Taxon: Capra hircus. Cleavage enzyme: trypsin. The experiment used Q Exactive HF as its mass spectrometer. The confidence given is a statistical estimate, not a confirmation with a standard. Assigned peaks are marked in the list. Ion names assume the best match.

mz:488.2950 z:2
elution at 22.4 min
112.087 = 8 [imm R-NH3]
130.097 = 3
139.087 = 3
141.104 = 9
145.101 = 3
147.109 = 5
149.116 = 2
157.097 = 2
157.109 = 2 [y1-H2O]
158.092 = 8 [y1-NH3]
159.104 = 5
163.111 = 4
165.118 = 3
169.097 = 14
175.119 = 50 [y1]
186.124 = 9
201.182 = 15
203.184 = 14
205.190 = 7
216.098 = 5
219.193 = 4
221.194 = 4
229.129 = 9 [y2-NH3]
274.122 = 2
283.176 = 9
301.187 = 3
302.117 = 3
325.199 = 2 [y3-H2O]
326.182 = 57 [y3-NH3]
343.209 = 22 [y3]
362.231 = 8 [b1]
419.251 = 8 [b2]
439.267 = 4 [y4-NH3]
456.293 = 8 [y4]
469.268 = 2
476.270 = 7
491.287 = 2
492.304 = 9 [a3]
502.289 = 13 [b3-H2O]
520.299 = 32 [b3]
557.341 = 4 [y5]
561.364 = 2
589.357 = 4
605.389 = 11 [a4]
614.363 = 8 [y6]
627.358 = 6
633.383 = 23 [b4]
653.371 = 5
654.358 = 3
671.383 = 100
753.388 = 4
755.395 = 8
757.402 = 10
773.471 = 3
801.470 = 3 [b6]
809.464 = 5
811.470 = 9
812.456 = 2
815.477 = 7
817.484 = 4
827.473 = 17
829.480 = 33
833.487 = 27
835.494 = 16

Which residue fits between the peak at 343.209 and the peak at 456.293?
The spacing comes out at 113.084. That corresponds to leucine or isoleucine (L/I), residue mass 113.084.

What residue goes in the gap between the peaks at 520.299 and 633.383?
For a gap of 113.084, the match is leucine or isoleucine (L/I), with residue mass 113.084.

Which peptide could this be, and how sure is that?
#1 (+304.21)-GGTLPAR, probability 0.98

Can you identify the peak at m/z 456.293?
The signal at m/z 456.293 corresponds to y4, namely the last 4 residues (LPAR), charge 1+.

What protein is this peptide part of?
Basement membrane-specific heparan sulfate proteoglycan core protein (A0A8C2SDJ3), residues 2285 to 2291; number of other genes with the same peptide: 1.